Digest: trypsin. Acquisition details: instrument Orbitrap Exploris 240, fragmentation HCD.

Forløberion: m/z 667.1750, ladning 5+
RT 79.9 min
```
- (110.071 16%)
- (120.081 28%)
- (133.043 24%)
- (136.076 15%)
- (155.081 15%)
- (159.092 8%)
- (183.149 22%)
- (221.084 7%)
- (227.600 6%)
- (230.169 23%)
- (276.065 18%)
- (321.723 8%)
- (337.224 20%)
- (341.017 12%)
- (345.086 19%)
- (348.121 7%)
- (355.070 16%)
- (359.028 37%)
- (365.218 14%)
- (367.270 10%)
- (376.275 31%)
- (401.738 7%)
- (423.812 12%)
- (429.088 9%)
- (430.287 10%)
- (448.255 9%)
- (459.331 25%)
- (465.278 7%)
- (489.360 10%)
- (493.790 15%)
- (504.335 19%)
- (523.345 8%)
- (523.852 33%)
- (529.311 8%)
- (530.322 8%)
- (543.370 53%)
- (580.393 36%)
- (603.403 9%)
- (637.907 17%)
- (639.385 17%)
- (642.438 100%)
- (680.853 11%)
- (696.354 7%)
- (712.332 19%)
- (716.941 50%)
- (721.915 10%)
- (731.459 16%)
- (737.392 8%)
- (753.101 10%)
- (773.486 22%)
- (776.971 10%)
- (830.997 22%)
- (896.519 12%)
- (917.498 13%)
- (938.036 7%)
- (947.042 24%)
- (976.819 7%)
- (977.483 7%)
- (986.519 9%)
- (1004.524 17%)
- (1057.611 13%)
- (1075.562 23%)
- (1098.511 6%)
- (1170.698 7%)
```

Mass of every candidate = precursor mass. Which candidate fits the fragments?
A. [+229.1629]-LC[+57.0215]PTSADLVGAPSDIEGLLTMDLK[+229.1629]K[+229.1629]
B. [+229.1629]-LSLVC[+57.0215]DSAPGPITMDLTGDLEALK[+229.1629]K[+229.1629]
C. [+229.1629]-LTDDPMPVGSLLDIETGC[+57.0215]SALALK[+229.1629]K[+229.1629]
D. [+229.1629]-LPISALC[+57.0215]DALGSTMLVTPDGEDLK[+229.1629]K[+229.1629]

Option B.

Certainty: 99%
Explained peaks:
m/z 133.043: imm C(cam)
m/z 155.081: internal PG
m/z 230.169: whole tag
m/z 276.065: internal C[+57.0215]D
m/z 348.121: internal TMD
m/z 365.218: internal PGPI
m/z 367.270: y2^2
m/z 376.275: y1
m/z 423.812: y3^2
m/z 430.287: b2
m/z 459.331: y4^2
m/z 523.852: y5^2
m/z 543.370: b3
m/z 580.393: y6^2
m/z 637.907: y7^2
m/z 642.438: b4
m/z 716.941: y9^2
m/z 753.101: y17^3
m/z 773.486: y10^2
m/z 830.997: y11^2
m/z 896.519: y12^2
m/z 917.498: b6
m/z 938.036: y13-18^2
m/z 947.042: y13^2
m/z 986.519: b7-18
m/z 1004.524: b7
m/z 1075.562: b8